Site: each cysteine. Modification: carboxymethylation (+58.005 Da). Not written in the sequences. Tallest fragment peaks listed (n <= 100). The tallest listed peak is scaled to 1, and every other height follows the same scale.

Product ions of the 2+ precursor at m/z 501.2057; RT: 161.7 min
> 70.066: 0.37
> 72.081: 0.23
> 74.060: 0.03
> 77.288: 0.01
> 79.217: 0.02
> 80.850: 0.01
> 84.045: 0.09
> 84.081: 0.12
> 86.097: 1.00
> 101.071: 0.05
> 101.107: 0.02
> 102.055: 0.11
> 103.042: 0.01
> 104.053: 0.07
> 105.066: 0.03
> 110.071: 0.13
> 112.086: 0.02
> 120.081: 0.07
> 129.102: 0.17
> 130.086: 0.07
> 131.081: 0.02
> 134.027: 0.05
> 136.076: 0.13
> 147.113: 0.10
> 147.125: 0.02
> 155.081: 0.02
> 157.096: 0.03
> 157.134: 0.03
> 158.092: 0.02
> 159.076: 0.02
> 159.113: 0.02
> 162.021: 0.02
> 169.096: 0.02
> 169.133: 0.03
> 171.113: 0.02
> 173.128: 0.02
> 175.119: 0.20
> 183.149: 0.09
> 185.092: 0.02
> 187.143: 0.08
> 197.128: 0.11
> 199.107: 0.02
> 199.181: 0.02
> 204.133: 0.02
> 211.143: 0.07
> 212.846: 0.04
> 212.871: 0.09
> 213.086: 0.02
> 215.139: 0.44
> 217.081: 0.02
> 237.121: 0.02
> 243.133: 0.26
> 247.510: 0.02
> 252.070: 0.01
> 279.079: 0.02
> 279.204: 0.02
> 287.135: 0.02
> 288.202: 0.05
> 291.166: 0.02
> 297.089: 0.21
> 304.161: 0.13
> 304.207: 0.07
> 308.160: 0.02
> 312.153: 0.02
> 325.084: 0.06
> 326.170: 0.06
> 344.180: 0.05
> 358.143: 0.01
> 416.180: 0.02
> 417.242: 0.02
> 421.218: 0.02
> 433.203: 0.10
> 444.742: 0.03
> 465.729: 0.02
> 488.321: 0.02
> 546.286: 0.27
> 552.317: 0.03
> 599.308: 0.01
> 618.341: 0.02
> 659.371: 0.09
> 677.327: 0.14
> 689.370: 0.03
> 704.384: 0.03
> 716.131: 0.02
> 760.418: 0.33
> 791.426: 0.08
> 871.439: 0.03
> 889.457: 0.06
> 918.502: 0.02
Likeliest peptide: CYMEELR - 80%
Measured neutral mass: 1000.397 Da
Interpreted peaks:
84.045,imm E-H2O
86.097,imm L/I
102.055,imm E
104.053,imm M
112.086,imm R-NH3
134.027,a1
136.076,imm Y
158.092,y1-NH3
175.119,y1
288.202,y2
297.089,a2
325.084,b2
417.242,y3
546.286,y4
677.327,y5

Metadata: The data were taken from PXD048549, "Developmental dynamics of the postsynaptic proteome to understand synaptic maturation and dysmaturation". The study covers Callithrix jacchus and Mus musculus. Recorded for this sample: health: normal; time: adult; extract: postsynaptic density fraction. Digest: trypsin. Acquisition details: instrument Q Exactive HF-X, fragmentation HCD.